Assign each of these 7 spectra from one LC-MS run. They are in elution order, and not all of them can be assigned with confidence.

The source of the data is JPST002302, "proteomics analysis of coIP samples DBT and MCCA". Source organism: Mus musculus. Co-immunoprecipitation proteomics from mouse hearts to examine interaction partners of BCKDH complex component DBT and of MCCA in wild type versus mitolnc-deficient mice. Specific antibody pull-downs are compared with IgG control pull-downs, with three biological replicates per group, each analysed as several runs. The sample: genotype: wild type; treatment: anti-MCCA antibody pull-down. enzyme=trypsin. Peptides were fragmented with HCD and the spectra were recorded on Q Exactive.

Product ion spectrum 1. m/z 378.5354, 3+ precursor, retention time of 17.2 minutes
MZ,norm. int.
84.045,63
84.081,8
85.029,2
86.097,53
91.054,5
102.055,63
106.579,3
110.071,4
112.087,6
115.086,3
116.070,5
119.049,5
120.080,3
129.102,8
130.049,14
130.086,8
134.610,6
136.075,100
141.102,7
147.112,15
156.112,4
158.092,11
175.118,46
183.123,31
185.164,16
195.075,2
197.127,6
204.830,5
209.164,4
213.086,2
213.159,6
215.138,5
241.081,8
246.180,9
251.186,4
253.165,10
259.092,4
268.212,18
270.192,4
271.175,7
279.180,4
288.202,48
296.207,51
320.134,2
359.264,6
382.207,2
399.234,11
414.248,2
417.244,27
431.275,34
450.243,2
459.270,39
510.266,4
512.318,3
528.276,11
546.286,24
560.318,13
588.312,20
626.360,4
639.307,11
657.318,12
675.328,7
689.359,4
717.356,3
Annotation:
175.118,y1
288.202,y2
417.244,y3
546.286,y4
675.328,y5
183.123,b1
296.207,b2
459.270,b3
588.312,b4
717.356,b5
158.092,y1-NH3
270.192,y2-H2O
271.175,y2-NH3
399.234,y3-H2O
528.276,y4-H2O
657.318,y5-H2O
279.180,b2-NH3
268.212,a2
431.275,a3
560.318,a4
689.359,a5
241.081,int(EE-H2O)
259.092,int(EE)
84.045,immonium E-H2O
86.097,immonium L/I
102.055,immonium E
112.087,immonium R-NH3
136.075,immonium Y
Best hit: [Delta:H(2)C(2)]-RLYEEEIR [fairly confident]
Calculated monoisotopic mass: 1132.5877 Da; Precursor mass error: -2.9 ppm; Matched intensity: 78%; Backbone bonds with an ion: 7 of 7; Stretches of unproven order: none

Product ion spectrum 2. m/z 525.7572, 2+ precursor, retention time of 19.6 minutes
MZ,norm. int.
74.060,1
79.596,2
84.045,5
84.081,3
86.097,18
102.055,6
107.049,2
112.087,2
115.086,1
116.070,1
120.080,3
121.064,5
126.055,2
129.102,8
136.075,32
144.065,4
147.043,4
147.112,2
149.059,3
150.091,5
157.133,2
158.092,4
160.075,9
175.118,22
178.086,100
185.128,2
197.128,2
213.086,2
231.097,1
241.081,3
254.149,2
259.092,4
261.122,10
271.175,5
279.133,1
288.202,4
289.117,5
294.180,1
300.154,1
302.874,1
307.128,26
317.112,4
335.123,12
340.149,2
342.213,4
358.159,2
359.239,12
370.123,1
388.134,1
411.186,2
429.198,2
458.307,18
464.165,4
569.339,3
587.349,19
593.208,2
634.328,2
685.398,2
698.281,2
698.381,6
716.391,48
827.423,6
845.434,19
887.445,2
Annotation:
175.118,y1
288.202,y2
359.239,y3
458.307,y4
587.349,y5
294.180,y5^2
716.391,y6
845.434,y7
335.123,b2
464.165,b3
593.208,b4
158.092,y1-NH3
271.175,y2-NH3
342.213,y3-NH3
569.339,y5-H2O
698.381,y6-H2O
827.423,y7-H2O
317.112,b2-H2O
178.086,a1
307.128,a2
157.133,int(AL-CO)
185.128,int(AL)
231.097,int(EE-CO)
241.081,int(EE-H2O)
259.092,int(EE)
300.154,int(EVA)
340.149,int(EEV-H2O)
358.159,int(EEV)
370.123,int(EEE-H2O)
388.134,int(EEE)
429.198,int(EEVA)
84.045,immonium E-H2O
86.097,immonium L/I
102.055,immonium E
112.087,immonium R-NH3
136.075,immonium Y
Best hit: [Acetyl]-YEEEVALR [fairly confident]
Formula: C46H71N11O17; Calculated monoisotopic mass: 1049.5029 Da; Precursor mass error: -2.9 ppm; Matched intensity: 82%; Backbone bonds with an ion: 7 of 7; Stretches of unproven order: none

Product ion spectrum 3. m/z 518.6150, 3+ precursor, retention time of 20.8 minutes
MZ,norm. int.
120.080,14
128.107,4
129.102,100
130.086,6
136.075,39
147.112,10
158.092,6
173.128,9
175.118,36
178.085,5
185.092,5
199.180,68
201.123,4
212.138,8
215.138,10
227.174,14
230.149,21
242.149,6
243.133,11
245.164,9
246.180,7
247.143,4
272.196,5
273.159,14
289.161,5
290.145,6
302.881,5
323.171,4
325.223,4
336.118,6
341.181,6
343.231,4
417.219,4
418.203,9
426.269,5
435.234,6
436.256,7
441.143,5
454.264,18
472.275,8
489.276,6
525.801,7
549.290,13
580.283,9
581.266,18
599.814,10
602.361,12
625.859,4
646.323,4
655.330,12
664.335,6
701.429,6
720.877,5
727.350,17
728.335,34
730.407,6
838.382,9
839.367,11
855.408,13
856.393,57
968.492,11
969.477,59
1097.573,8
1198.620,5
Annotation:
175.118,y1
290.145,y2
418.203,y3
581.266,y4
728.335,y5
856.393,y6
969.477,y7
1097.573,y8
549.290,y8^2
1198.620,y9
599.814,y9^2
664.335,y10^2
720.877,y11^2
227.174,b2
158.092,y1-NH3
839.367,y6-NH3
655.330,y10-H2O^2
199.180,a2
212.138,int(TK-H2O)
215.138,int(LE-CO)
230.149,int(TK)
242.149,int(LQ)
243.133,int(LE)
325.223,int(TKL-H2O)
343.231,int(TKL)
472.275,int(LETK)
120.080,immonium F
136.075,immonium Y
Best hit: LLETKLQFYQN[Deamidated]R [leaning]; alternatively LLETKLQFYQ[Deamidated]NR [doubtful]
The peaks do not settle the modification site.

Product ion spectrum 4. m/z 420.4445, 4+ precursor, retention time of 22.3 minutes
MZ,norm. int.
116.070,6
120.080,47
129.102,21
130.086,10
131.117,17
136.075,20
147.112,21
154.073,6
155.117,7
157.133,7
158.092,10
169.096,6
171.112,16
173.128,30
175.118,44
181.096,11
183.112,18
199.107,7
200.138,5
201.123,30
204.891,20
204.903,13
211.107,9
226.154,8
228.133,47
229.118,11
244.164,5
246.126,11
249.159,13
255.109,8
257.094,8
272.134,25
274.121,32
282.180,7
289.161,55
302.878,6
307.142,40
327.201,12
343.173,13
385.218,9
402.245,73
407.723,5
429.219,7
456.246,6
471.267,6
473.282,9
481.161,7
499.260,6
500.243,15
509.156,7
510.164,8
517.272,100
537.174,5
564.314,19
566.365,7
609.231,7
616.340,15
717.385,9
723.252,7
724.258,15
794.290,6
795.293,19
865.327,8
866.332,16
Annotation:
175.118,y1
289.161,y2
402.245,y3
517.272,y4
616.340,y5
717.385,y6
407.723,y7^2
228.133,b2
327.201,b3
456.246,b4
723.252,b6
794.290,b7
865.327,b8
158.092,y1-NH3
272.134,y2-NH3
385.218,y3-NH3
499.260,y4-H2O
500.243,y4-NH3
211.107,b2-NH3
200.138,a2
169.096,int(AP)
171.112,int(PT-CO)
173.128,int(TV-CO)
181.096,int(PT-H2O)
183.112,int(TV-H2O)
199.107,int(PT)
201.123,int(TV)
229.118,int(VE)
Best hit: LNVEVDAAPTVDLNR with an iron(III) ion in place of three protons (+52.911 Da) (unlocalised) [fairly confident]

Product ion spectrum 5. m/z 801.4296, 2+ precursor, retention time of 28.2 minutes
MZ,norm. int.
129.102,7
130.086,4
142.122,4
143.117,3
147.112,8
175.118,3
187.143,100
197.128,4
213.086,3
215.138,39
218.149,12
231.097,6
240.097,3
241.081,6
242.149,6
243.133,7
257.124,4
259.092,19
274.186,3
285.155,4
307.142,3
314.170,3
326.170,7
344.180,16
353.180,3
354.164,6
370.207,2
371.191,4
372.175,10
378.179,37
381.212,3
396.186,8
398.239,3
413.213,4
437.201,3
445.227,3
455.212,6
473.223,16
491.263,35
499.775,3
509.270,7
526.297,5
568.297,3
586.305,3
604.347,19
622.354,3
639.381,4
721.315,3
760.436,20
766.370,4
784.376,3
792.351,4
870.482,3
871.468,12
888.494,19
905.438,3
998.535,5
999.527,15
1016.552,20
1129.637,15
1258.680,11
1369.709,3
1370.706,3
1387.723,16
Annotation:
147.112,y1
218.149,y2
378.179,y3
491.263,y4
604.347,y5
760.436,y6
888.494,y7
1016.552,y8
1129.637,y9
1258.680,y10
1387.723,y11
215.138,b2
344.180,b3
473.223,b4
586.305,b5
129.102,y1-H2O
130.086,y1-NH3
871.468,y7-NH3
999.527,y8-NH3
1369.709,y11-H2O
197.128,b2-H2O
326.170,b3-H2O
455.212,b4-H2O
568.297,b5-H2O
187.143,a2
445.227,a4
231.097,int(EE-CO)
241.081,int(EE-H2O)
242.149,int(LQ)
243.133,int(IE)
257.124,int(QQ)
259.092,int(EE)
285.155,int(QK[Formyl])
353.180,int(ELQ-H2O)
354.164,int(IEE-H2O)
370.207,int(LQQ)
371.191,int(ELQ)
372.175,int(IEE)
398.239,int(QK[Formyl]I)
413.213,int(QQK[Formyl])
526.297,int(LQQK[Formyl])
1370.706,y11-H2O M+1
Best hit: TIEELQQK[Formyl]ILC[Carbamidomethyl]AK [fairly confident]
Formula: C69H120N18O23S; Calculated monoisotopic mass: 1600.8494 Da; Precursor mass error: -3.0 ppm; Matched intensity: 87%; Backbone bonds with an ion: 11 of 12; From protein: Keratin, type I cuticular Ha4 (Krt34, Q9D646); Stretches of unproven order: T1-I2

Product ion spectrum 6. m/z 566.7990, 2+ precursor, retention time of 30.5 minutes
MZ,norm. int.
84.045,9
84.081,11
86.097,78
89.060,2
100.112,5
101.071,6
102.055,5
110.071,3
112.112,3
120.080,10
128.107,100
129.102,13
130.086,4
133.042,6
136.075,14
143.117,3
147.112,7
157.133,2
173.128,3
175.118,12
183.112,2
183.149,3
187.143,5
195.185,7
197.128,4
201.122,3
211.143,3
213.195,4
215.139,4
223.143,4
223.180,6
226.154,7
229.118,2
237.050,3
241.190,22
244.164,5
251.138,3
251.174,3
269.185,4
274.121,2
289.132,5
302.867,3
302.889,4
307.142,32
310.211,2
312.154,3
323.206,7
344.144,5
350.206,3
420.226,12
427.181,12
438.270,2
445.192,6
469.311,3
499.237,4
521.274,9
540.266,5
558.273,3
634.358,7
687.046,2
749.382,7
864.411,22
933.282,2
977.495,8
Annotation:
147.112,y1
307.142,y2
420.226,y3
521.274,y4
634.358,y5
749.382,y6
864.411,y7
977.495,y8
269.185,b2
499.237,b4
129.102,y1-H2O
130.086,y1-NH3
289.132,y2-H2O
251.174,b2-H2O
128.107,a1
241.190,a2
187.143,int(LT-CO)
197.128,int(LT-H2O)
201.122,int(LD-CO)
215.139,int(LT)
229.118,int(LD)
274.121,int(LC[Carbamidomethyl])
344.144,int(LDD)
445.192,int(DDLT)
84.081,immonium K-NH3
86.097,immonium L/I
133.042,immonium C(cam)
Best hit: [Acetyl]-ILDDLTLC[Carbamidomethyl]K [fairly confident]
Formula: C49H85N11O17S; Calculated monoisotopic mass: 1131.5846 Da; Precursor mass error: -1.0 ppm; Matched intensity: 69%; Backbone bonds with an ion: 8 of 8; From protein: Keratin, type I cuticular Ha5 (Krt35, Q497I4); Stretches of unproven order: none

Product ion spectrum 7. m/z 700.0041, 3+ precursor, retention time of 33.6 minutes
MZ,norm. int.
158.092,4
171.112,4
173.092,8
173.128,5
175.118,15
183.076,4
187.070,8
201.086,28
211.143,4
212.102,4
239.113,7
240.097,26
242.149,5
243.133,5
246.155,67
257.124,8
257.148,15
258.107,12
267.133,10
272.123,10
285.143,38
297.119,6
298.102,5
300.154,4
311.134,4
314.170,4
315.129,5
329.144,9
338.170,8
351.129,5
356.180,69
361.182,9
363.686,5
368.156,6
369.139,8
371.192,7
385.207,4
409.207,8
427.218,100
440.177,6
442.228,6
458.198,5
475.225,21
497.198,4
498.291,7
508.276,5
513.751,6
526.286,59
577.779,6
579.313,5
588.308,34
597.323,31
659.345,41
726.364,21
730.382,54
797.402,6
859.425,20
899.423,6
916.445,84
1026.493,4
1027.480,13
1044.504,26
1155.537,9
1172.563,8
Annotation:
175.118,y1
246.155,y2
361.182,y3
475.225,y4
588.308,y5
659.345,y6
730.382,y7
859.425,y8
916.445,y9
1044.504,y10
1172.563,y11
285.143,b2
356.180,b3
427.218,b4
526.286,b5
597.323,b6
726.364,b7
797.402,b8
158.092,y1-NH3
458.198,y4-NH3
899.423,y9-NH3
1026.493,y10-H2O
1027.480,y10-NH3
513.751,y10-H2O^2
1155.537,y11-NH3
577.779,y11-H2O^2
267.133,b2-H2O
338.170,b3-H2O
409.207,b4-H2O
508.276,b5-H2O
579.313,b6-H2O
257.148,a2
498.291,a5
171.112,int(AV)
173.092,int(EA-CO)
183.076,int(EA-H2O)
187.070,int(GE)
201.086,int(EA)
240.097,int(EQ-H2O)
242.149,int(AAV)
257.124,int(QQ)
258.107,int(EQ)
272.123,int(EAA)
297.119,int(QGE-H2O)
300.154,int(VAE)
311.134,int(AEQ-H2O)
315.129,int(QGE)
329.144,int(AEQ)
371.192,int(EAAV)
385.207,int(EAAL)
Best hit: [Acetyl]-LEAAVAEAEQQGEAALNDAR [fairly confident]
Formula: C86H140N26O35; Calculated monoisotopic mass: 2096.9974 Da; Precursor mass error: -3.3 ppm; Matched intensity: 93%; Backbone bonds with an ion: 18 of 19; Stretches of unproven order: L1-E2